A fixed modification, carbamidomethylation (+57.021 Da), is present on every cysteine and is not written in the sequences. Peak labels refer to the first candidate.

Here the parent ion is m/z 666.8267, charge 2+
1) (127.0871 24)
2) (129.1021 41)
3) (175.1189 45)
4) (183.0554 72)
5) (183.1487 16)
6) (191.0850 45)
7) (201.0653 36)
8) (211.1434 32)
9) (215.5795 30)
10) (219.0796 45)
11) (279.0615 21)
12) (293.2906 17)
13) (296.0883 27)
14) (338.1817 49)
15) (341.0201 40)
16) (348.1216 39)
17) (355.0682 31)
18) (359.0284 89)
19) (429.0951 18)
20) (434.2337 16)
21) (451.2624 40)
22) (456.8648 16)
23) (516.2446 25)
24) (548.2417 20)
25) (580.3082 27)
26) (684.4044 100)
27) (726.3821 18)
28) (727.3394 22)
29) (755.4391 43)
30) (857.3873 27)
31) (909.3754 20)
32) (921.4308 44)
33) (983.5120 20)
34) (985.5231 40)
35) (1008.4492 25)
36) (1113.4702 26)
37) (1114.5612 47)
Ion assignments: y1 +R 175.1189; y6 684.4044; y7 +A 755.4391; y9 +ET 985.5231; y10 +E 1114.5612; b2 +M[Oxidation]A 219.0796; b3 +E 348.1216; b2-H2O 201.0653; a2 191.0850
Candidates:
1. M[Oxidation]AEETAPAVLER (confidence 0.80)

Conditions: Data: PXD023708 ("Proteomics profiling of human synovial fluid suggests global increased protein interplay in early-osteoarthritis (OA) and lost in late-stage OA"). Sample source (organism): Homo sapiens. Sample conditions: material: synovial fluid; clinical group: knee osteoarthritis. Proteins were cut into peptides with trypsin. Spectra were recorded on Q Exactive HF-X using HCD fragmentation.